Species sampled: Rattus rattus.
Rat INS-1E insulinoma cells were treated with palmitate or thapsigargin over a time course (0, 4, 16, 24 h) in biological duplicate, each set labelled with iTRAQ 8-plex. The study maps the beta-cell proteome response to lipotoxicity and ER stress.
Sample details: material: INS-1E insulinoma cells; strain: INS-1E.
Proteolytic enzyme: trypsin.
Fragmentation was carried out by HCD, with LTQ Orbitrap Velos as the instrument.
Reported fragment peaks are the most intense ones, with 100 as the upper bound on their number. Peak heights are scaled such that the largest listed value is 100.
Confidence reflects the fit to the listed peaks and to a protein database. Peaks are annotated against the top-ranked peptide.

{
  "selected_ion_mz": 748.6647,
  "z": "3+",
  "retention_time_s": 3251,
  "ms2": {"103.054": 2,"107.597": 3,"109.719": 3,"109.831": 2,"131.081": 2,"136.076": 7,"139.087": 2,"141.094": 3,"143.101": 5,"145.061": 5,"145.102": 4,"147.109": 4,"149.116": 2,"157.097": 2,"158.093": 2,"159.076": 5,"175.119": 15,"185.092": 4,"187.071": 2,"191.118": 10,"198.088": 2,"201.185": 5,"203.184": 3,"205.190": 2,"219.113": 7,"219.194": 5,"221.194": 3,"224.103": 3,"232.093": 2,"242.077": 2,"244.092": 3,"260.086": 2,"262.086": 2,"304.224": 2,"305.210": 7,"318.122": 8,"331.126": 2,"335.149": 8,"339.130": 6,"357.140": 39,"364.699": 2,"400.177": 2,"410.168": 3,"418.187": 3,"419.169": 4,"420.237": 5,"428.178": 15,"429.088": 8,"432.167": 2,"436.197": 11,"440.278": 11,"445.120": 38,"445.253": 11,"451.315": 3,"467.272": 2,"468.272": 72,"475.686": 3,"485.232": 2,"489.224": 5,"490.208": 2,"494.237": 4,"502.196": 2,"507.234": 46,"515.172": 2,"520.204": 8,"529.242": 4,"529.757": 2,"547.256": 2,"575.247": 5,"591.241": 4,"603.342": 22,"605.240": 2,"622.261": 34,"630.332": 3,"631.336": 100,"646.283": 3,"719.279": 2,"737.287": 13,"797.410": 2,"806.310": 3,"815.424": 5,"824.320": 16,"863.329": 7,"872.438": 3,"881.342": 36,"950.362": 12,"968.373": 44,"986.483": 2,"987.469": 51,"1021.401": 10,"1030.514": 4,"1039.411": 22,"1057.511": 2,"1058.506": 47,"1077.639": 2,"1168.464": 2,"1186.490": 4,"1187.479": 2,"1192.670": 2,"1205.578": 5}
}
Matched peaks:
m/z 131.081: int AS-CO
m/z 136.076: imm. Y
m/z 145.061: int SG
m/z 157.097: int PS-CO
m/z 158.093: y1-NH3
m/z 159.076: int AS
m/z 175.119: y1
m/z 185.092: int PS
m/z 187.071: int DA
m/z 191.118: int AF-CO
m/z 219.113: int AF
m/z 232.093: int SGS
m/z 242.077: int SGD-H2O
m/z 244.092: int GDA
m/z 260.086: int SGD
m/z 262.086: int TC[+57.0215]
m/z 305.210: tag ion
m/z 318.122: y2-NH3
m/z 331.126: int SGDA
m/z 335.149: y2
m/z 357.140: int PSGD
m/z 418.187: y3-H2O
m/z 419.169: y3-NH3
m/z 428.178: int PSGDA
m/z 432.167: y8-H2O²⁺
m/z 436.197: y3
m/z 440.278: a1
m/z 468.272: b1
m/z 475.686: y9-H2O²⁺
m/z 489.224: y4-H2O
m/z 490.208: y4-NH3
m/z 507.234: y4
m/z 520.204: y10²⁺
m/z 575.247: int PSGDAF
m/z 603.342: a2
m/z 605.240: y5-NH3
m/z 622.261: y5
m/z 631.336: b2
m/z 719.279: y6-H2O
m/z 737.287: y6
m/z 797.410: b4-H2O
m/z 806.310: y7-H2O
m/z 815.424: b4
m/z 824.320: y7
m/z 863.329: y8-H2O
m/z 872.438: b5
m/z 881.342: y8
m/z 950.362: y9-H2O
m/z 968.373: y9
m/z 987.469: b6
m/z 1021.401: y10-H2O
m/z 1030.514: a7
m/z 1039.411: y10
m/z 1058.506: b7
m/z 1168.464: y11-H2O
m/z 1205.578: b8
Sequence: [+304.2054]-YYPSGDAFASGSDDATC[+57.0215]R, probability 99%
Chemical formula: C88[13C]7H138N25[15N]O35S
Mass error: -0.9 ppm
Share of listed intensity explained: 81%
Bond coverage: 16 of 17
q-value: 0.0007
Measured neutral mass: 2242.972 Da
Stretches of unproven order: P3-S4